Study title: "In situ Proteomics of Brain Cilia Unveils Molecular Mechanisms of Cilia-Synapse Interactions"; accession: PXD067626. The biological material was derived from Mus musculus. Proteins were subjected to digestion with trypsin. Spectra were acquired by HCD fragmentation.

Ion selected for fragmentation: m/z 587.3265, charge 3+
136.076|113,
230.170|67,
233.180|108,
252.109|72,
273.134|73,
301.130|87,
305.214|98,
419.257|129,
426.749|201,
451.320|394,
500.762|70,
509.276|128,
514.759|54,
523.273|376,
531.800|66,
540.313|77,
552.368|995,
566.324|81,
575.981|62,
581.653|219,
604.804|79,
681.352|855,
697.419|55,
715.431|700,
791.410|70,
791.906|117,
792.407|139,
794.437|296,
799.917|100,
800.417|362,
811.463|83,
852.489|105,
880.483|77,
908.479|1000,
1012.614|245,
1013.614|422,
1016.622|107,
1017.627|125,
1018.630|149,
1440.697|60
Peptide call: (+304.21)-NFDINHYTK(+304.21) 0.99
Monoisotopic mass: 1758.9550 Da
Precursor mass error: +1.5 ppm
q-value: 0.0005
Organism: Mus musculus
Precursor neutral mass: 1758.958 Da
Order not shown by the fragments: none
Explained peaks:
136.076|113 = imm Y,
230.170|67 = unknown,
233.180|108 = unknown,
252.109|72 = internal NH,
273.134|73 = internal HY-CO,
301.130|87 = internal HY,
305.214|98 = cleaved tag,
419.257|129 = b1,
426.749|201 = y4++,
451.320|394 = y1,
500.762|70 = unknown,
509.276|128 = unknown,
514.759|54 = b6-NH3++,
523.273|376 = b6++,
531.800|66 = y6-NH3++,
540.313|77 = y6++,
552.368|995 = y2,
566.324|81 = b2,
575.981|62 = unknown,
581.653|219 = parent-NH3+++,
604.804|79 = b7++,
681.352|855 = b3,
697.419|55 = y3-H2O,
715.431|700 = y3,
791.410|70 = unknown,
791.906|117 = unknown,
792.407|139 = unknown,
794.437|296 = b4,
799.917|100 = unknown,
800.417|362 = unknown,
811.463|83 = unknown,
852.489|105 = y4,
880.483|77 = parent++,
908.479|1000 = b5,
1012.614|245 = unknown,
1013.614|422 = unknown,
1016.622|107 = unknown,
1017.627|125 = unknown,
1018.630|149 = unknown,
1440.697|60 = unknown